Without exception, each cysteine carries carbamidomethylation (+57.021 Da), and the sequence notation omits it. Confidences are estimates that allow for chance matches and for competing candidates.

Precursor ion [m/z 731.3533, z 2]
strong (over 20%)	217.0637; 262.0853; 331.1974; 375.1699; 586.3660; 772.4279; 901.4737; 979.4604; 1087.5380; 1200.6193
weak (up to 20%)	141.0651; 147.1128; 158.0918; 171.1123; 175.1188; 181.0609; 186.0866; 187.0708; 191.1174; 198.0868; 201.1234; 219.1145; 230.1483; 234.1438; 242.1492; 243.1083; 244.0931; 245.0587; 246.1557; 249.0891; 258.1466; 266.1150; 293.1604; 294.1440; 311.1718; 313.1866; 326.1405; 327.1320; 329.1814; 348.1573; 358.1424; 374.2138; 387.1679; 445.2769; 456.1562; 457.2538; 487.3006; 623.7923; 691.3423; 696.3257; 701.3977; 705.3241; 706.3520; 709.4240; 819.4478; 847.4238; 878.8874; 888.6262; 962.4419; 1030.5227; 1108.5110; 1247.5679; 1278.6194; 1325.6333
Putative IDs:
* M[Oxidation]NLGEEADVLQAR: secure
Mods: oxidation on M1
Precursor error: -0.6 ppm
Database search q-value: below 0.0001
Observed mass: 1460.692 Da
Peak labels: y1 (175.1188); y2 (246.1557); y3 (374.2138); y4 (487.3006); y5 (586.3660); y6 (701.3977); y7 (772.4279); y8 (901.4737); y9 (1030.5227); y10 (1087.5380); y11 (1200.6193); b2 (262.0853); b3 (375.1699); y1-NH3 (158.0918); b2-CH4SO (198.0868); b2-NH3 (245.0587); b3-CH4SO (311.1718); b3-NH3 (358.1424); LG internal (171.1123); GE internal (187.0708); LQ internal (242.1492); LQA internal (313.1866)

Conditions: Conditions of this sample: organism: Bdellovibrio bacteriovorus; material: cells; extract: whole cell extract; method: Q Exactive, HCD, 120 min gradient. Digest: trypsin. Dissociation method: HCD.